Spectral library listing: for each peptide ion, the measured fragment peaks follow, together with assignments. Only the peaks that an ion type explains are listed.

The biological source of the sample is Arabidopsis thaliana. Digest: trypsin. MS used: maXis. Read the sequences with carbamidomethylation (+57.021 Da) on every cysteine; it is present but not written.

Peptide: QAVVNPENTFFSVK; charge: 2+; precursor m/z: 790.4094
1380.712 ... 7 (y12)
1281.644 ... 44 (y11)
1182.575 ... 58 (y10)
1165.565 ... 6 (y10-NH3)
1068.534 ... 100 (y9)
1051.516 ... 5 (y9-NH3)
971.485 ... 6 (y8)
842.440 ... 11 (y7)
781.403 ... 19 (parent-H2O 2+)
728.393 ... 5 (y6)
627.353 ... 7 (y5)
591.791 ... 7 (y10 2+)
512.280 ... 14 (b5)
495.259 ... 15 (b5-NH3)
494.272 ... 9 (b5-H2O)
480.282 ... 9 (y4)
413.215 ... 7 (y7-NH3 2+)
398.241 ... 16 (b4)
396.190 ... 7 (int. TFF)
381.214 ... 22 (b4-NH3)
380.227 ... 8 (b4-H2O)
341.146 ... 6 (int. NPE)
333.212 ... 12 (y3)
299.172 ... 60 (b3)
282.146 ... 17 (b3-NH3)
281.161 ... 12 (b3-H2O)
246.181 ... 4 (y2)
214.120 ... 5 (int. VN)
Est. probability: 99%